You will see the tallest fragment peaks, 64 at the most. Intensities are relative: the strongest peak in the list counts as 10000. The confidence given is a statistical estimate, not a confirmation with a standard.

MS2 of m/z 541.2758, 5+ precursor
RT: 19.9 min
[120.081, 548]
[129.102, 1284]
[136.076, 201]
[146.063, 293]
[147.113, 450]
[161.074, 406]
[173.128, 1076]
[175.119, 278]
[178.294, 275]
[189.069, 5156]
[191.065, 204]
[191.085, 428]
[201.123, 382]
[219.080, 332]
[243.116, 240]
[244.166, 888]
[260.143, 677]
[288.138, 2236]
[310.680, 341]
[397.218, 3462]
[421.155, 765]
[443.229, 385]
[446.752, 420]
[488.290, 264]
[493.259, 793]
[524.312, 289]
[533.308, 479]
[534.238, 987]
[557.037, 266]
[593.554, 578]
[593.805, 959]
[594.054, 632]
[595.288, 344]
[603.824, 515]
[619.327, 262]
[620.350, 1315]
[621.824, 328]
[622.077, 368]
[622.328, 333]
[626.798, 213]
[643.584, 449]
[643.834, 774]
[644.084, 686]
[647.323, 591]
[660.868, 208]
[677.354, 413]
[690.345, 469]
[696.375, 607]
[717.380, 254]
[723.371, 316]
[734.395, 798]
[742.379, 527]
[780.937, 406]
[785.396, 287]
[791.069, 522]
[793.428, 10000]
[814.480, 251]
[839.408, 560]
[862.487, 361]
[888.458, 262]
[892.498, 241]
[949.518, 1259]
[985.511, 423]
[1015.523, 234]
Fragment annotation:
mz,ion
175.119,y1 +R
620.350,y5
310.680,y5++
734.395,y6 +N
862.487,y7 +K
488.290,y8++ +L
603.824,y10++ +C[Carbamidomethyl]A
780.937,y14++
1015.523,y19++
677.354,y19+++
791.069,y22+++ +FGH
219.080,b2 +MS
191.085,a2
120.081,immonium F
136.076,immonium Y
Top hit: MSIFGHSMGGHGALIC[Carbamidomethyl]ALKNPGKYR
Posterior probability: 0.90
Calculated mass: 2701.3403 Da | Mass error: +0.8 ppm | Matched intensity: 14% | Bond coverage: 10 of 24 | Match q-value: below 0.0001 | From protein: S-formylglutathione hydrolase (Esd, Q9R0P3) | Location: 143-167 | Order not fixed by the main ion series: M1-S2, F4-H6, S7-H11, G12-I15, C16-A17, P21-Y24

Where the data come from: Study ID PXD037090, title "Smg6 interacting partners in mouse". The sample comes from Mus musculus. Recorded for this sample: material: chromatoid body from testis; genotype: Smg6 germ-cell conditional knockout (Ngn3-Cre); extract: DDX4 immunoprecipitation (chromatoid body isolation). Proteins were cut into peptides with trypsin. Recorded with HCD fragmentation (instrument: LTQ Orbitrap Elite).